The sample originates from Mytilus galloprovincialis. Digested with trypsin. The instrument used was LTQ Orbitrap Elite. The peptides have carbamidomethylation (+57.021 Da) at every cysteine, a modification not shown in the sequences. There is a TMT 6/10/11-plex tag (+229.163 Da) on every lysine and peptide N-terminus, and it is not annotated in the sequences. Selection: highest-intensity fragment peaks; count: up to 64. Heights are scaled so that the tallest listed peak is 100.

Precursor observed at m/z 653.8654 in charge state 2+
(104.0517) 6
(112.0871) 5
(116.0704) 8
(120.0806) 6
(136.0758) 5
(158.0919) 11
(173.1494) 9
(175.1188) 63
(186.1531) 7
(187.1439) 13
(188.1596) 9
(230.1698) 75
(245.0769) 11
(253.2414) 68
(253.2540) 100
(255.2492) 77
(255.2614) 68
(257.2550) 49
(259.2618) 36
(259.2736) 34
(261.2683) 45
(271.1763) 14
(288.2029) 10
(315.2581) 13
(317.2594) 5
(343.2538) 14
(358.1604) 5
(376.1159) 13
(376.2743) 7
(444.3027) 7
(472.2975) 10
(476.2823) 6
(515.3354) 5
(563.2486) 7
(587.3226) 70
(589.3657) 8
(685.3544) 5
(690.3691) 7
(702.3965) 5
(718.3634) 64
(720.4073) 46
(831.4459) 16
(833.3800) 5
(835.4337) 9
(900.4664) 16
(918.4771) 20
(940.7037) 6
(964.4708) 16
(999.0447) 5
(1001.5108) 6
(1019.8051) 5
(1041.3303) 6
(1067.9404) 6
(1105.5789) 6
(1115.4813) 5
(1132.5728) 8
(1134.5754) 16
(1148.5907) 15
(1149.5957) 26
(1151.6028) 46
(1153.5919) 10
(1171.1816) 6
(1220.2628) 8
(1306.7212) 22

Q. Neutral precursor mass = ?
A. With 1.00728 as the proton mass, (m/z − 1.00728) × 2 = 1305.716 Da.

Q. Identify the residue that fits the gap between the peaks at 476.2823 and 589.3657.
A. Here the gap is 113.0834, a match for leucine or isoleucine (L/I) with its residue mass of 113.0841.

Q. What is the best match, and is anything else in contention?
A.
* LEDMLSTIR (0.99)

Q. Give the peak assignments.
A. 175.1188 y1, 288.2029 y2, 476.2823 y4, 589.3657 y5, 720.4073 y6, 835.4337 y7, 964.4708 y8, 343.2538 b1, 472.2975 b2, 587.3226 b3, 718.3634 b4, 831.4459 b5, 918.4771 b6, 158.0919 y1-NH3, 271.1763 y2-NH3, 702.3965 y6-H2O, 900.4664 b6-H2O, 1001.5108 b7-H2O, 315.2581 a1, 444.3027 a2, 690.3691 a4, 1306.7212 precursor, 376.1159 internal EDM, 104.0517 imm. M, 112.0871 imm. R-NH3, 230.1698 whole tag

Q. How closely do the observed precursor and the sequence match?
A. Error in ppm: -0.2 (calculated m/z 653.8655).

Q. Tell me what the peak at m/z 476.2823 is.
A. It is y4 at m/z 476.2823: the last 4 residues (STIR), charge 1+.

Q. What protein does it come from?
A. ATPase ASNA1 homolog (MGAL_10B034514, A0A8B6GEY3), residues 211 to 219.